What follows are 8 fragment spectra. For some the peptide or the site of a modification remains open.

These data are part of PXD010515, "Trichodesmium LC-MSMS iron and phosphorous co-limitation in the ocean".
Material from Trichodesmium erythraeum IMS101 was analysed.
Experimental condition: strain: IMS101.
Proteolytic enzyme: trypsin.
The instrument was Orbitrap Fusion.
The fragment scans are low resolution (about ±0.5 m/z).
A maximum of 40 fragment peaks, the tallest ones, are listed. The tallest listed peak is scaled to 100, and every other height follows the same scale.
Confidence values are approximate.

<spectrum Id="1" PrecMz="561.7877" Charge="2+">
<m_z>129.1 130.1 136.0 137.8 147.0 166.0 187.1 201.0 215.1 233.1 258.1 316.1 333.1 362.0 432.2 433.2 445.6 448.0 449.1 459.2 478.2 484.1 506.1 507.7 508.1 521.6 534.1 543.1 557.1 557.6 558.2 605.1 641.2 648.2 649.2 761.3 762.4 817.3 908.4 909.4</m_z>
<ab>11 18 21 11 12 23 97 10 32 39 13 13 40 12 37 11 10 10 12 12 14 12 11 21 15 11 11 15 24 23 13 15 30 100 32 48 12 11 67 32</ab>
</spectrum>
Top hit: DVFLSEVGEK [0.99]
Modified residues: none | Share of listed intensity explained: 59% | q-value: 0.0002
Identified fragments: y_1 (147.0), y_3 (333.1), y_4 (432.2), y_6 (648.2), y_7 (761.3), y_8 (908.4), b_2 (215.1), b_3 (362.0), y_1-H2O (129.1), y_2-H2O (258.1), y_3-NH3 (316.1), a_2 (187.1), y_4 13C (433.2), y_6 13C (649.2), y_7 13C (762.4), y_8 13C (909.4)

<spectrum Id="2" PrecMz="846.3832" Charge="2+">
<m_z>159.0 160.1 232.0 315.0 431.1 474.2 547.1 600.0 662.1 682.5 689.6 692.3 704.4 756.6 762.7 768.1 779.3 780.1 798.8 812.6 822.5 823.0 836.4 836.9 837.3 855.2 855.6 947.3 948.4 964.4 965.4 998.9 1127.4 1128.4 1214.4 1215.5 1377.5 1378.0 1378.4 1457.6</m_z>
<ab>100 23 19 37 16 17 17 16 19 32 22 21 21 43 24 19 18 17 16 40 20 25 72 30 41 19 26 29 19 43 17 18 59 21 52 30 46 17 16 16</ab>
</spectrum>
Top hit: GAWYSYQGSNFAQGR [0.99]
Modified residues: none | Share of listed intensity explained: 55% | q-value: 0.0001
Identified fragments: y_2 (232.0), y_4 (431.1), y_6 (692.3), y_7 (779.3), y_8 (836.4), y_9 (964.4), y_10 (1127.4), y_11 (1214.4), y_12 (1377.5), y_12(2+) (689.6), b_3 (315.0), y_9-NH3 (947.3), b_5-H2O (547.1), immonium W (159.0), y_9-NH3 13C (948.4), y_9 13C (965.4), y_10 13C (1128.4), y_11 13C (1215.5)

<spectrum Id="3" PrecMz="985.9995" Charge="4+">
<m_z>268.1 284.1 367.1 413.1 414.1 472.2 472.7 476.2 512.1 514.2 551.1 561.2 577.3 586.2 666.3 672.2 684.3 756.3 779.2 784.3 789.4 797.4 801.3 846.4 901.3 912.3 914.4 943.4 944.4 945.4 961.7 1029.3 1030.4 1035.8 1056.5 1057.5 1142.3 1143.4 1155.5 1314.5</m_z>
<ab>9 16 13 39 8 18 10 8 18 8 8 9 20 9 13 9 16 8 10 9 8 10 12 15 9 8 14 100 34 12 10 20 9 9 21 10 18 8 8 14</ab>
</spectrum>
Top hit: LHSGNYEIDLGDLTLM(+15.99)DGQIATPGEEVIPGLVTSELK [0.90]
Modified residues: oxidation on M16 | Share of listed intensity explained: 56% | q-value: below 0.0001
Identified fragments: y_4 (476.2), y_5 (577.3), y_7 (789.4), y_8 (846.4), y_9 (943.4), y_9(2+) (472.2), y_10 (1056.5), y_11 (1155.5), b_6 (672.2), b_7 (801.3), b_8 (914.4), b_9 (1029.3), b_12 (1314.5), a_4 (367.1), y_15(2+) or b_7-NH3 (784.3), y_9 13C (944.4), b_9 13C (1030.4), y_10 13C (1057.5)

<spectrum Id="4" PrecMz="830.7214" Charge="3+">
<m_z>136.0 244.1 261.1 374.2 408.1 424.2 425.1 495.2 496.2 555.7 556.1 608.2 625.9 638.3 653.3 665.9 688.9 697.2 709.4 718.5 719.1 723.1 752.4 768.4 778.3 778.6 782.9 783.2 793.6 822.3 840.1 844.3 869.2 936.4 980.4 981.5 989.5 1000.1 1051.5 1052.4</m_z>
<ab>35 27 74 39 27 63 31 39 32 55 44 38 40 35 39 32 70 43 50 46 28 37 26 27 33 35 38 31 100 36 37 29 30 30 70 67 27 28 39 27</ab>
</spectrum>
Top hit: MTAM(+15.99)SNASDNASELAGTLTLAYNK [0.50]; alternatively M(+15.99)TAMSNASDNASELAGTLTLAYNK [0.40]
Identified fragments (best match): y_2 (261.1), y_3 (424.2), y_4 (495.2), y_5 (608.2), y_6 (709.4), y_7 (822.3), y_9 (980.4), y_10 (1051.5), y_15(2+) (783.2), b_7 (723.1), y_2-NH3 (244.1), b_20-H2O(2+) (989.5), immonium Y (136.0), y_10 13C (1052.4)

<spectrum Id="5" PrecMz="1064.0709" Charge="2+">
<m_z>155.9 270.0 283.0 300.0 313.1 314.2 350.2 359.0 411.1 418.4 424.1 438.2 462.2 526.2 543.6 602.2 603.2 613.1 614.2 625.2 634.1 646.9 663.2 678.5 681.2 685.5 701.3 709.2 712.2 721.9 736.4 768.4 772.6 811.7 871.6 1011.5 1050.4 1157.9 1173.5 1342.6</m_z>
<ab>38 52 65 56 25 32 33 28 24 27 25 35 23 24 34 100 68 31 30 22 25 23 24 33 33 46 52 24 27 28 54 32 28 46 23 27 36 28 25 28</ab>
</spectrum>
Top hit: (+42.01)-INANFLADTDPLVAEIIQK [0.90]
Modified residues: acetylation on the N-terminus | Share of listed intensity explained: 24% | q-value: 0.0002
Identified fragments: y_6 (701.3), b_1 (155.9), b_2 (270.0), b_5 (602.2), b_4-NH3 (438.2), b_7-H2O (768.4), a_3 (313.1)

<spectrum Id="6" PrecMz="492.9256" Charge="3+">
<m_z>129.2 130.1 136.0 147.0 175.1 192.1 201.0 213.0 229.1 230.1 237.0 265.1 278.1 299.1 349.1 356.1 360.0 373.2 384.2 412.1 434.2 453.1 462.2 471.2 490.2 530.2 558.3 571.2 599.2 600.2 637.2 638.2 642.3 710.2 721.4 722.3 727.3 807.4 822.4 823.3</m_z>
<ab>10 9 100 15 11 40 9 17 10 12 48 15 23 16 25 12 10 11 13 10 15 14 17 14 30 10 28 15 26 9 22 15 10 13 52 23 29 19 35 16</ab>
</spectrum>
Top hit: RQVSQAGIFPDMK [0.99]
Modified residues: none | Share of listed intensity explained: 31% | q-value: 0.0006
Identified fragments: y_1 (147.0), y_2 (278.1), y_4 (490.2), y_5 (637.2), y_7 (807.4), b_3 (384.2), b_4 (471.2), b_5 (599.2), b_7 (727.3), b_4-H2O (453.1), b_8-H2O (822.4), b_8-H2O 13C (823.3)

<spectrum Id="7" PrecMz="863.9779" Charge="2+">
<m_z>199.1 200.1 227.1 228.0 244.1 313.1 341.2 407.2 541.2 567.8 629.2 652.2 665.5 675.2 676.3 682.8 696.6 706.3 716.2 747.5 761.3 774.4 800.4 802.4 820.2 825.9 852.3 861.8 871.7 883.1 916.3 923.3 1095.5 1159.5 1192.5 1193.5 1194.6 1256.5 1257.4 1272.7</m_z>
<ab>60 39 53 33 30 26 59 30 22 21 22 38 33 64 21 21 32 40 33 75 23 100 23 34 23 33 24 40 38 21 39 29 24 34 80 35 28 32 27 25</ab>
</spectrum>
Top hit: AQLAAIEQVKPGNPYK [0.90]
Modified residues: none | Share of listed intensity explained: 14% | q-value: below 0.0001
Identified fragments: y_3 (407.2), y_6 (675.2), y_10 (1159.5), y_11 (1272.7), b_3 (313.1), y_6 13C (676.3)

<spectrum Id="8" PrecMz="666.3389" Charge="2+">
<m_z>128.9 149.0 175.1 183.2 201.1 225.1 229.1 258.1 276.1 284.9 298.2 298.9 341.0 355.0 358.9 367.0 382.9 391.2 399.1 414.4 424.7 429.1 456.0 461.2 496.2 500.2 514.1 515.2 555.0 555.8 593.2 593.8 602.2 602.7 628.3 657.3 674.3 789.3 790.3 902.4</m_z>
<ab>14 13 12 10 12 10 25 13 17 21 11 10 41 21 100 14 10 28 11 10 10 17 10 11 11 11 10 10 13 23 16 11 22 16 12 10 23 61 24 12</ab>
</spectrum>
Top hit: IDSNIDGLIDEK [0.99]
Modified residues: none | Share of listed intensity explained: 33% | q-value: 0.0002
Identified fragments: y_2 (276.1), y_3 (391.2), y_6 (674.3), y_7 (789.3), y_8 (902.4), b_2 (229.1), y_1-H2O (128.9), y_2-H2O (258.1), b_3-H2O (298.2), a_2 (201.1), y_7 13C (790.3)